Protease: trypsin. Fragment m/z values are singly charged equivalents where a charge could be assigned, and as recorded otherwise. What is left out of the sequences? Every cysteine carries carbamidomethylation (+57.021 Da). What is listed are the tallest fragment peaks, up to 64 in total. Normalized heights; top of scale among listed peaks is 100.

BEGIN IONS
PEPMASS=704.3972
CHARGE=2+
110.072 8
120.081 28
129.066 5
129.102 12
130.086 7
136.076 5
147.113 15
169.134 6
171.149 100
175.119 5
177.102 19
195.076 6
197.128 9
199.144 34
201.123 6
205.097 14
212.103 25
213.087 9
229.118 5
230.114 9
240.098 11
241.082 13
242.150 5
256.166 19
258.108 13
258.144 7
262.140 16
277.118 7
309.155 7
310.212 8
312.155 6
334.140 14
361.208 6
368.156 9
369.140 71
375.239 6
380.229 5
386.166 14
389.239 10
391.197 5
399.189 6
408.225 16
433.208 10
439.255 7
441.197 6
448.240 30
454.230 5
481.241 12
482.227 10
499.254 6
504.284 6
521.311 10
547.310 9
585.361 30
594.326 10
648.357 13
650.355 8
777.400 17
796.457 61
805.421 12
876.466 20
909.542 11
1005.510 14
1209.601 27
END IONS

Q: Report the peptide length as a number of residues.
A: Its length is 12 residues.

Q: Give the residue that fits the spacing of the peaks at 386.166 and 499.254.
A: Subtraction gives 113.088, which matches the residue mass of leucine or isoleucine (L/I) (113.084).

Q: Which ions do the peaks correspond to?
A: y1 at 147.11 | y3 at 389.24 | y5 at 585.36 | y7 at 796.46 | y8 at 909.54 | b2 at 258.11 | b3 at 386.17 | b4 at 499.25 | y1-H2O at 129.10 | y1-NH3 at 130.09 | y2-H2O at 258.14 | b2-H2O at 240.10 | b2-NH3 at 241.08 | b3-H2O at 368.16 | b3-NH3 at 369.14 | b4-H2O at 481.24 | b4-NH3 at 482.23 | b5-H2O at 594.33 | b7-H2O at 805.42 | a2 at 230.11 | int. PNP at 309.16 | int. PVL at 310.21 | int. PNPV at 408.23 | int. PVLE at 439.26 | int. PNPVL at 521.31 | int. PNPVLE at 650.36

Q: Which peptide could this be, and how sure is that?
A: QEQLIPNPVLEK
Assignment confidence: very strong